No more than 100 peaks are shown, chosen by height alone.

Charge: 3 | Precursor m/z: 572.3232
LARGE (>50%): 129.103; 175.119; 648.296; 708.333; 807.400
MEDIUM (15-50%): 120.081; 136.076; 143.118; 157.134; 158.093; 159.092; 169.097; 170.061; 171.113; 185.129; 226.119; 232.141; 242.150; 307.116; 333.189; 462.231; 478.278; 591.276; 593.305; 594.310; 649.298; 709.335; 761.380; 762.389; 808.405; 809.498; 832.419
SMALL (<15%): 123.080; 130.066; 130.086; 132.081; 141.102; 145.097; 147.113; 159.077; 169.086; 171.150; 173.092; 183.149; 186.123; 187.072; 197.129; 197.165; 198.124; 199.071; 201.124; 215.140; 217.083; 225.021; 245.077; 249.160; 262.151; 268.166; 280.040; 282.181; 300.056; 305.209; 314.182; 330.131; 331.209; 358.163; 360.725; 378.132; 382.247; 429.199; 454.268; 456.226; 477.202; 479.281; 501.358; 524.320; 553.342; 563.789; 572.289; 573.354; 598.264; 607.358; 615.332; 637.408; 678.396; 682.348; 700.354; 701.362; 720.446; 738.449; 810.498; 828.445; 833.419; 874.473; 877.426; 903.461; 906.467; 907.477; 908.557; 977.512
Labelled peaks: imm. F 120.08; a2 143.12; y1-NH3 158.09; b2 171.11; y1 175.12; y2 232.14; int(PAI) 282.18; y3-NH3 314.18; int(VDD) 330.13; y3 331.21; b8-H2O++ 360.73; int(DDF) 378.13; int(VVDD) 429.20; int(PAITA) 454.27; int(VDDF) 477.20; y4 478.28; y4 isotope 479.28; b6 524.32; y5 593.31; y5 isotope 594.31; b7 637.41; y6 708.33; y6 isotope 709.34; b8-H2O 720.45; b8 738.45; y7 807.40; y7 isotope 808.41; b9 809.50; b9 isotope 810.50; y8 906.47; y8 isotope 907.48; b10 908.56; y9 977.51
Assignment: LGGKPAITAVVDDFVGR 0.99
Error: +3.7 ppm
Explained intensity: 44%
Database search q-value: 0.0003

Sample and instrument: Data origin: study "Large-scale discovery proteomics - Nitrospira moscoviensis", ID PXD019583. The sample was obtained from Nitrospira moscoviensis. Recorded for this sample: strain: M-1; genome: NZ_CP011801.1; material: cells; medium: NOB mineral salts medium with nitrite; setting: membrane bioreactor, steady state; extract: membrane protein fraction (DDM solubilised). Enzymatic digestion was performed using trypsin. Acquisition instrument: Q Exactive.